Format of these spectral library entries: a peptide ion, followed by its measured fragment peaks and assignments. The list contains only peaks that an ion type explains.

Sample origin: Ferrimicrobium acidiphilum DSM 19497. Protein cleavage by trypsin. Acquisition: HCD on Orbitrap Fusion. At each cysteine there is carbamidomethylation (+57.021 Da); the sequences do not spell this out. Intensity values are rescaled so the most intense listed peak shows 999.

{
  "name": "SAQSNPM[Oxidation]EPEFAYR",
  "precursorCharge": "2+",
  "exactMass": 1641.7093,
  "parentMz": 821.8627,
  "peak_list": [[159.076,109,"b2"],[175.120,48,"y1"],[245.095,63,"internal-PM[Oxidation]"],[269.126,45,"b3-H2O"],[287.136,95,"b3"],[338.182,70,"y2"],[356.156,57,"b4-H2O"],[409.223,85,"y3"],[470.200,57,"b5-H2O"],[556.286,56,"y4"],[569.264,38,"y9-H2O^2+"],[578.263,323,"y9^2+"],[715.271,46,"b7-NH3"],[734.323,59,"y12-NH3^2+"],[782.386,614,"y6"],[861.338,51,"b8"],[911.427,181,"y7"],[1058.464,64,"y8"],[1059.465,78,"y8 isotope"],[1091.519,631,"y9-CH4SO"],[1137.507,51,"y9-H2O"],[1155.518,999,"y9"],[1269.564,103,"y10"],[1270.562,119,"y10 isotope"],[1292.590,131,"y11-CH4SO"],[1356.586,169,"y11"],[1357.589,183,"y11 isotope"]]
}
Probability correct: 0.99